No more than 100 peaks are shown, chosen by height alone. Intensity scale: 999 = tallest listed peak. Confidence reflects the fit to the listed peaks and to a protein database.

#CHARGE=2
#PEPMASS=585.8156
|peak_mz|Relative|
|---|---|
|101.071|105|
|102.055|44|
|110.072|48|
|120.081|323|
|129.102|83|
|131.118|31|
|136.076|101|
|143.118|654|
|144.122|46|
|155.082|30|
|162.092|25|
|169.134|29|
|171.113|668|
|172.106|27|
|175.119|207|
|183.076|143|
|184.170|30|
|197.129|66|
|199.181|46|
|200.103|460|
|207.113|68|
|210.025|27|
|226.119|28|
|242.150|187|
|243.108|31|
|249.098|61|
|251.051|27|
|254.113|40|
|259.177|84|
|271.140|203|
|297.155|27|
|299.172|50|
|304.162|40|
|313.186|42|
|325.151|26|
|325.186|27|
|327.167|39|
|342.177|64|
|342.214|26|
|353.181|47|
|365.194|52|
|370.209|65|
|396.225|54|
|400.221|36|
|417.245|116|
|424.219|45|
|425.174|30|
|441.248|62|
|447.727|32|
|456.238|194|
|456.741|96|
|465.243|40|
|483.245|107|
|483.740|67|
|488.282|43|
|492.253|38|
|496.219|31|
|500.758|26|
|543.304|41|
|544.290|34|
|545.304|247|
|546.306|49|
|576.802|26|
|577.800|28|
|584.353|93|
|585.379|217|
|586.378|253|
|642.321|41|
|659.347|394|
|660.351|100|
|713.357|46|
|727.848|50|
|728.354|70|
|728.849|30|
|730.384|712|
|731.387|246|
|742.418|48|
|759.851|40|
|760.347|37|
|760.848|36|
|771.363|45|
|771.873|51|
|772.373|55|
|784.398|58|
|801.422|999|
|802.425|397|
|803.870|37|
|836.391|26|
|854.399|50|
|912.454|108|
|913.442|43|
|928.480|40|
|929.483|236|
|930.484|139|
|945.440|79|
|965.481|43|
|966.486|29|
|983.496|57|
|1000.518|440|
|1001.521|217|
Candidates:
1. AVAQAANGALER - 99%
Modified residues: none
Formula: C48H83N17O17
Backbone bonds with an ion: 10 of 11
Protein: Molybdopterin oxidoreductase family protein (C7S16_2287, A0AAW9D6I0)
Location: 391-402
Taxon: Burkholderia thailandensis
Precursor neutral mass: 1169.617 Da
Order not fixed by the main ion series: A1-V2
Ion assignments: y1 at 175.119, y2 at 304.162, y3 at 417.245, y4 at 488.282, y5 at 545.304, y6 at 659.347, y7 at 730.384, y8 at 801.422, y9 at 929.483, y9 2+ at 465.243, y10 at 1000.518, y10 2+ at 500.758, b2 at 171.113, b3 at 242.150, b4 at 370.209, b5 at 441.248, y3-NH3 at 400.221, y6-NH3 at 642.321, y7-NH3 at 713.357, y8-NH3 at 784.398, y9-NH3 at 912.454, y9-H2O 2+ at 456.238, y10-NH3 at 983.496, y10-NH3 2+ at 492.253, b4-NH3 at 353.181, b5-NH3 at 424.219, a2 at 143.118, a4 at 342.214, int. AQ at 200.103, int. ANG at 243.108, int. AQA at 271.140, int. VAQ at 299.172, int. AQAA at 342.177, Q immonium at 101.071, E immonium at 102.055, a2 M+1 at 144.122, y9-H2O 2+ M+1 at 456.741, y5 M+1 at 546.306, y6 M+1 at 660.351, y7 M+1 at 731.387, y8 M+1 at 802.425, y9 M+1 at 930.484, y10 M+1 at 1001.521

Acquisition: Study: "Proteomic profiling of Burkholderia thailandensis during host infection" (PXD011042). Species in the dataset: Homo sapiens and Burkholderia thailandensis. Recorded for this sample: extract: total lysate (input); fraction: gel band 10. Proteolytic enzyme: trypsin. Acquisition was done on Q Exactive.